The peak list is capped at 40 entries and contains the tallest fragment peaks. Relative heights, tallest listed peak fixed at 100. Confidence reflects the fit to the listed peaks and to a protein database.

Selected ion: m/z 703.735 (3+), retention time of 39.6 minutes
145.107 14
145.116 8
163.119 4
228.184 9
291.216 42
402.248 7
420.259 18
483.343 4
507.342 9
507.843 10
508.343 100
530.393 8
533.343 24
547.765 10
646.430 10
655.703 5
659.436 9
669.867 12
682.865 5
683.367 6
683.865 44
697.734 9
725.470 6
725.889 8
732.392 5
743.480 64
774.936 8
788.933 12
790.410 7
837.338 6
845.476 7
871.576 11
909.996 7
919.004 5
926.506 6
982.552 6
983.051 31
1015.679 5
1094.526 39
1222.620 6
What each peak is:
291.216 y1 +K(itraq4)
420.259 y2 +E
533.343 y3 +L
646.430 y4 +L
743.480 y5 +P
1015.679 y6 +K(itraq4)
508.343 y6^2+
725.889 y9^2+ +C(cam)C(cam)D
790.410 y10^2+ +E
926.506 y11^2+ +K(itraq4)
530.393 b2 +(itraq4)-LK(itraq4)
659.436 b3 +E
1094.526 b6 +C(cam)C(cam)D
547.765 b6^2+
683.865 b7^2+ +K(itraq4)
732.392 b8^2+ +P
788.933 b9^2+ +L
845.476 b10^2+ +L
909.996 b11^2+ +E
402.248 y2-18
725.470 y5-18
697.734 precursor-18^3+
483.343 int K(itraq4)PL
Matches:
#1 (itraq4)-LK(itraq4)EC(cam)C(cam)DK(itraq4)PLLEK(itraq4)	99%
Modifications: an iTRAQ 4-plex tag on the N-terminus, an iTRAQ 4-plex tag on K2, carbamidomethylation on C4, carbamidomethylation on C5, an iTRAQ 4-plex tag on K7 and an iTRAQ 4-plex tag on K12
Elemental formula: C81[13C]12H161N21[15N]4O25S2
Explained intensity: 74%
Cleavages seen: 9 of 11
Measured neutral mass: 2108.183 Da

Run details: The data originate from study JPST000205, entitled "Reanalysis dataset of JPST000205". Organism of origin: Homo sapiens. Experimental condition: strain: HCT116; material: cells; health: colorectal cancer; itraq mix: metastatic clone (116, 117) vs non-metastatic parent clone (114, 115). Proteolysis was carried out with trypsin. The instrument used was LTQ Orbitrap Velos.